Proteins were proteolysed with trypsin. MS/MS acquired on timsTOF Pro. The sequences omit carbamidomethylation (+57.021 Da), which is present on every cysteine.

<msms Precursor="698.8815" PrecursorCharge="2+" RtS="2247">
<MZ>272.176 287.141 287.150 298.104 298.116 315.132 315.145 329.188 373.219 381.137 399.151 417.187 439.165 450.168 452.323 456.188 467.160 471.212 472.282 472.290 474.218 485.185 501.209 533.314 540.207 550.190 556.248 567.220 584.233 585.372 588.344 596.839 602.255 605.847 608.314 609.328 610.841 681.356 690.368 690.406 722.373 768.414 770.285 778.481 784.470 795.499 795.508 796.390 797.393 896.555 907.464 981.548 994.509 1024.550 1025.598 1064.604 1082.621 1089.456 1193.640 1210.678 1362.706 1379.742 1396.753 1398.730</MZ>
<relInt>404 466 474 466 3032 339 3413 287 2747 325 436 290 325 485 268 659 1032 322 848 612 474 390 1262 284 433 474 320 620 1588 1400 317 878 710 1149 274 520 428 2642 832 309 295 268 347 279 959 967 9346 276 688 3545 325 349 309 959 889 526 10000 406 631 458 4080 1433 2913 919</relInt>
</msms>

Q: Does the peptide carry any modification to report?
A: No reportable modification.

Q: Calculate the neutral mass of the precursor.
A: From (m/z − 1.00728) × 2 we get 1395.748 Da.

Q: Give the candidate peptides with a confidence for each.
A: WQGETPLLVTPR
Conf.: very high

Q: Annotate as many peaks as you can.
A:
m/z 373.219: y3
m/z 472.290: y4
m/z 585.372: y5
m/z 795.508: y7
m/z 896.555: y8
m/z 1025.598: y9
m/z 1082.621: y10
m/z 1210.678: y11
m/z 605.847: y11²⁺
m/z 315.145: b2
m/z 501.209: b4
m/z 602.255: b5
m/z 1024.550: b9
m/z 778.481: y7-NH3
m/z 1064.604: y10-H2O
m/z 596.839: y11-H2O²⁺
m/z 298.116: b2-NH3
m/z 907.464: b8-H2O
m/z 287.150: a2
m/z 690.368: precursor-NH3²⁺
m/z 1396.753: precursor
m/z 315.132: internal QGE

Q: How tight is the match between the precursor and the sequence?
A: We calculate m/z 698.8828, so the error is -1.9 ppm.

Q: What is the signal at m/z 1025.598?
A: m/z 1025.598 is y9: the last 9 residues (ETPLLVTPR), charge 1+.

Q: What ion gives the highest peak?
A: The peak at m/z 1082.621 is assigned to y10, which represents the last 10 residues (GETPLLVTPR), charge 1+.

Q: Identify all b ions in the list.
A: b2, b4, b5 and b9.